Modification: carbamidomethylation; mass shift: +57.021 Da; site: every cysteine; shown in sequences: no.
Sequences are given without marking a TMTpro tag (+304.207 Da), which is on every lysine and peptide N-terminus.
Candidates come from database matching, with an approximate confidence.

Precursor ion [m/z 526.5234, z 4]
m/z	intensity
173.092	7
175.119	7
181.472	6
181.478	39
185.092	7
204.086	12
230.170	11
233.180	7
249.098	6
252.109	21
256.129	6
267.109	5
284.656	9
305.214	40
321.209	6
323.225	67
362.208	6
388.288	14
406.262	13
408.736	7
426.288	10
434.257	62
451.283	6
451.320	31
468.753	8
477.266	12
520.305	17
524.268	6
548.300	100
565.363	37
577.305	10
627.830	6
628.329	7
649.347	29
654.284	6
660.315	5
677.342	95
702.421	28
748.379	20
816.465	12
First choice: ENEATTAEHNHNK
Estimated confidence: almost certain, 99%
Chemical formula: C75[13C]14H141N23[15N]4O31
Error: +0.3 ppm
Bonds covered: 11 of 12
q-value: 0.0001
Order taken from the database: A7-E8
Ions assigned: 173.092 internal AT; 249.098 internal EH-H2O; 252.109 internal HN; 267.109 internal EH; 305.214 cleaved tag; 406.262 a1; 408.736 y4^2; 434.257 b1; 451.320 y1; 468.753 y5-NH3^2; 477.266 y5^2; 520.305 a2; 548.300 b2; 565.363 y2; 577.305 y7^2; 627.830 y8^2; 628.329 y8^2 13C; 649.347 a3; 660.315 b3-NH3; 677.342 b3; 702.421 y3; 748.379 b4; 816.465 y4

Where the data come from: Species listed for the study: Homo sapiens and Mus musculus. Sample conditions: run type: fraction series; material: hippocampus; tmt channels: wild type and Crbn knockout mice (4 each); fraction: 7. Digested with trypsin. For these measurements the instrument was Orbitrap Eclipse and fragmentation was done by HCD.